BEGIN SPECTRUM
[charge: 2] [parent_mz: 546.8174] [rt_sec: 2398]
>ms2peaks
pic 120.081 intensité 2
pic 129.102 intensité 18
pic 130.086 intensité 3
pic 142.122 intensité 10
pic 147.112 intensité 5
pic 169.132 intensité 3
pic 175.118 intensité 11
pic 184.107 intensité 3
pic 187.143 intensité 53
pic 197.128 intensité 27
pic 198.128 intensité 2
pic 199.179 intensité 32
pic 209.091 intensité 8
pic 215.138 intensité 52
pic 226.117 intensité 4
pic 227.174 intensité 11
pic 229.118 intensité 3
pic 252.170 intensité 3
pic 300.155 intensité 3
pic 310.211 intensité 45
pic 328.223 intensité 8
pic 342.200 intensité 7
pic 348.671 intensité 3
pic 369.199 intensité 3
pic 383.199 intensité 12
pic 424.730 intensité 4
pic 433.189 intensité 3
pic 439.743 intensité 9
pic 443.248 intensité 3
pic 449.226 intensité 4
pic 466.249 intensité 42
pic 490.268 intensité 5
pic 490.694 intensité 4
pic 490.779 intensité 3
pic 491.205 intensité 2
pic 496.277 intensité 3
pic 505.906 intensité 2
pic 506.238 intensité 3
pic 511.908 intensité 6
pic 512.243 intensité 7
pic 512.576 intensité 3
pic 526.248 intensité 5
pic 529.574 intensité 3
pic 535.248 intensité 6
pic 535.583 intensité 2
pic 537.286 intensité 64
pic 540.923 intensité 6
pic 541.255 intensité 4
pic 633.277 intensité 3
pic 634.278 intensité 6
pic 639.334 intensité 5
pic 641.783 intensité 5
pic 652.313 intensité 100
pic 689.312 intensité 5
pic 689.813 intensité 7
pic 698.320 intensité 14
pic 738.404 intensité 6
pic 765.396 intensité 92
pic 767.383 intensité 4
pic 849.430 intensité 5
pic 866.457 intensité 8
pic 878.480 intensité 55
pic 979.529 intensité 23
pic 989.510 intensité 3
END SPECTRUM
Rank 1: LLQVLSYEK - very likely
Elemental formula: C51H85N11O15 | Error: -2.2 ppm | Matched intensity: 15% | Precursor neutral mass: 1091.620 Da | Order not shown by the fragments: S6-E8
Peak annotations: {"y1-H2O": 129.102, "y1-NH3": 130.086, "y1": 147.112, "a2": 199.179, "b2": 227.174, "y7-H2O^2+": 424.730, "y8^2+": 490.268, "y4": 526.248, "y5": 639.334, "y6": 738.404, "y7-NH3": 849.430, "y7": 866.457, "y8": 979.529}

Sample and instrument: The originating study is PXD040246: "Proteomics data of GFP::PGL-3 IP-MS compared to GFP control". The sample is from Caenorhabditis elegans. Experimental condition: material: embryos; treatment: heat stress (26 °C); extract: GFP-Trap immunoprecipitation. Cleavage enzyme: trypsin. Instrument: Orbitrap Exploris 480 (fragmentation by HCD).